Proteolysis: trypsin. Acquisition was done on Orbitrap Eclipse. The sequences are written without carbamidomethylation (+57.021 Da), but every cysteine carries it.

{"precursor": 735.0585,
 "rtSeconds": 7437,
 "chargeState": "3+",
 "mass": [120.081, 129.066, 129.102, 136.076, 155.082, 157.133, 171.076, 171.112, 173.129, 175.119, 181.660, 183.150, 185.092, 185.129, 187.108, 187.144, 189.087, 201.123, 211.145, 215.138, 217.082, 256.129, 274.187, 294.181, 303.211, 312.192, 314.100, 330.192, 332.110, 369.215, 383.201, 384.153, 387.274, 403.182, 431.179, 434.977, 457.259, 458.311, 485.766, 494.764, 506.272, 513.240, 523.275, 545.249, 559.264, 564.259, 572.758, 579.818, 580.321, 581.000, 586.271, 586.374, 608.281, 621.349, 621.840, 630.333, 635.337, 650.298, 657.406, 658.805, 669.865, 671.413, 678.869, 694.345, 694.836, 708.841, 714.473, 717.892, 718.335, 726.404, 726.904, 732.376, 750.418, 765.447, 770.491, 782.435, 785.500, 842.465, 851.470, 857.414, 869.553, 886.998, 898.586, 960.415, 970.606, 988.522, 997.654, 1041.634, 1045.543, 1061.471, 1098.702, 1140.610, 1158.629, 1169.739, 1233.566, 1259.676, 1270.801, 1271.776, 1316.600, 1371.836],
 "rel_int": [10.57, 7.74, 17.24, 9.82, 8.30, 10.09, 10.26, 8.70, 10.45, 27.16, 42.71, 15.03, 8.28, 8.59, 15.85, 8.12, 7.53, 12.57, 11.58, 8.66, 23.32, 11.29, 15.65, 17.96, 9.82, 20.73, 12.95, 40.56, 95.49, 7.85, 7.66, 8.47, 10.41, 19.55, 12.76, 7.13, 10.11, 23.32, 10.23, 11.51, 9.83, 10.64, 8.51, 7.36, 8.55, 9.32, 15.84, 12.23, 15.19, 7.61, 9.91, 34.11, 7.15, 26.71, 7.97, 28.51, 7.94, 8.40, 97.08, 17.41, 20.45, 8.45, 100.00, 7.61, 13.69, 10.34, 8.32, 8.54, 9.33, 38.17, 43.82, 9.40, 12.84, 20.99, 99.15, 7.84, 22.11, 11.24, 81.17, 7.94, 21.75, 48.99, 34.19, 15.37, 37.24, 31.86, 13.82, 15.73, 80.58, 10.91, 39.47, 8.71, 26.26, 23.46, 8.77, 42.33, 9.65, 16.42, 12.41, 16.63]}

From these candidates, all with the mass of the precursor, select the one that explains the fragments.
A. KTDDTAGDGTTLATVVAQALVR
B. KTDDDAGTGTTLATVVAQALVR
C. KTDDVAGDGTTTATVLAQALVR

It is C, KTDDVAGDGTTTATVLAQALVR.

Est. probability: 0.99
Peaks accounted for: 175.119 y1 | 274.187 y2 | 314.100 internal TDD-18 | 332.110 internal TDD | 387.274 y3 | 431.179 internal TDDV | 458.311 y4 | 559.264 b5 | 572.758 b12-18^2+ | 586.374 y5 | 608.281 b13-18^2+ | 657.406 y6 | 658.805 b14-18^2+ | 708.841 b15-17^2+ | 750.418 y15-17^2+ | 770.491 y7 | 869.553 y8 | 960.415 b10 | 970.606 y9 | 1041.634 y10 | 1061.471 b11 | 1233.566 b13 | 1316.600 b14-18
Probable second peptide in the scan: LPTLGHTEYAVIR (2+), giving 211.145 b2 | 312.192 b3 | 988.522 y8 | 1045.543 y9 | 1158.629 y10 | 1259.676 y11